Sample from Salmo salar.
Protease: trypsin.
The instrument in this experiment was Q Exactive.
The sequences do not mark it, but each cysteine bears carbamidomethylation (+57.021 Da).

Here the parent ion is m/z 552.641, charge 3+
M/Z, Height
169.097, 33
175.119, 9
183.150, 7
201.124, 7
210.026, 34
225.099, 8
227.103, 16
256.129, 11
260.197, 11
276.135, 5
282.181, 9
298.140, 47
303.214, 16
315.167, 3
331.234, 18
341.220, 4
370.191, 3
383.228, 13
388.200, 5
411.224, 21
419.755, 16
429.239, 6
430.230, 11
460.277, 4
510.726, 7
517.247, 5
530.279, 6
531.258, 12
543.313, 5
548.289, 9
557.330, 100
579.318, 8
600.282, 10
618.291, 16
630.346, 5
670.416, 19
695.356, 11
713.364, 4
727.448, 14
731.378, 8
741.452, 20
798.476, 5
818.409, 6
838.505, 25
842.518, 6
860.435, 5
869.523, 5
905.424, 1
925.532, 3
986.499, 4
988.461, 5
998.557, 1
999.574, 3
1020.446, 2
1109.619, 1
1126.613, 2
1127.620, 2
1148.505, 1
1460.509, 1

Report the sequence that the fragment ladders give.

The 3+ precursor ion, m/z 552.641, has neutral mass 1654.901 Da.

y ladder from the C-terminus, baseline water + proton = 19.018:
y2 260.197: +241.179 = a gap that fits K + L/I (order open)
y3 331.234: +71.037 = A
y4 460.277: +129.043 = E
y5 557.330: +97.053 = P
y6 670.416: +113.086 = L/I
y7 741.452: +71.036 = A
y8 838.505: +97.053 = P
y9 925.532: +87.027 = S
Going from the last y ion to the whole peptide (MH+): 730.38 = an unread stretch

Stepping through the b ions from the N-terminus, beginning from a proton (1.007):
b(n) 388.200: +387.193 = an unread stretch
b(n) 517.247: +129.047 = E
b(n) 618.291: +101.044 = T
b(n) 731.378: +113.087 = L/I
b(n) 818.409: +87.031 = S
b(n) 986.499: +168.090 = a gap that fits A + P (order open)

Combined: [387.193 Da]ETLSPALPEA[241.179 Da]. These steps give only the mass of each gap. Leu and Ile weigh the same, so both are written L.

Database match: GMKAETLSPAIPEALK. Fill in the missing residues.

GMKA accounts for the 387.193 gap (calc. 387.194).
LK accounts for the 241.179 gap (calc. 241.179).
The peptide's calculated mass is 1654.896 Da.

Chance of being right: 0.99
Fragment assignments: [(169.097, "internal-PA"), (201.124, "internal-LS"), (227.103, "internal-PE"), (256.129, "internal-SPA"), (260.197, "y2"), (282.181, "internal-PAI"), (298.140, "internal-PEA"), (331.234, "y3"), (370.191, "b4-H2O"), (388.200, "b4"), (411.224, "internal-AIPE"), (419.755, "y8++"), (430.230, "internal-KAET"), (460.277, "y4"), (517.247, "b5"), (557.330, "y5"), (579.318, "internal-PAIPEA"), (600.282, "b6-H2O"), (618.291, "b6"), (670.416, "y6"), (713.364, "b7-H2O"), (731.378, "b7"), (741.452, "y7"), (818.409, "b8"), (838.505, "y8"), (925.532, "y9"), (986.499, "b10")]